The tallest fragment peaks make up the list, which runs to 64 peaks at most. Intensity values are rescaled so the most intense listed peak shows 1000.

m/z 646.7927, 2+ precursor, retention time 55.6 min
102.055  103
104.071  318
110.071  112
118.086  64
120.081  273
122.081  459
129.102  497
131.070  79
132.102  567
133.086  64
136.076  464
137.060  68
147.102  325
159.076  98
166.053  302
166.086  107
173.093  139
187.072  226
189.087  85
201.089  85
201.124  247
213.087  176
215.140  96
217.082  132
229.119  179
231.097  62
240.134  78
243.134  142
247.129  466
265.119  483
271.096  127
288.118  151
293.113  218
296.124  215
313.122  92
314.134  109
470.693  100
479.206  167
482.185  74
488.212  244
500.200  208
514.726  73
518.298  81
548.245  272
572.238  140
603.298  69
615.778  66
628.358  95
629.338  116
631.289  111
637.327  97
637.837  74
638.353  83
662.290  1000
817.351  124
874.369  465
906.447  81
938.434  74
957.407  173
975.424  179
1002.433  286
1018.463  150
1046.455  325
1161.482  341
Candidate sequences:
1) REFDNPDTADL - 0.99
Mods: none
Chemical formula: C54H81N15O22
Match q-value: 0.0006
Source protein: RCC1 and BTB domain-containing protein 2 (RCBTB2, O95199)
Taxon: Homo sapiens
Residues the ladder does not order: R1-D4, P6-D7
Identified fragments: [(662.290, "b5"), (132.102, "y1"), (247.129, "y2"), (874.369, "b7"), (1161.482, "b10"), (1046.455, "b9"), (120.081, "Imm-F"), (548.245, "b4"), (488.212, "b8++"), (296.124, "internal PDT-H2O"), (500.200, "internal PDTAD"), (229.119, "y2-H2O"), (975.424, "b8"), (957.407, "b8-H2O"), (479.206, "b8-H2O++"), (288.118, "internal DTA"), (1018.463, "a9"), (572.238, "b10-H2O++"), (631.289, "y6"), (314.134, "internal PDT"), (102.055, "Imm-E"), (514.726, "b9-H2O++")]

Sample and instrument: The sample was prepared from Homo sapiens. Peptides analyzed as is, no protease digest. Precursors were fragmented using HCD; instrument: Q Exactive.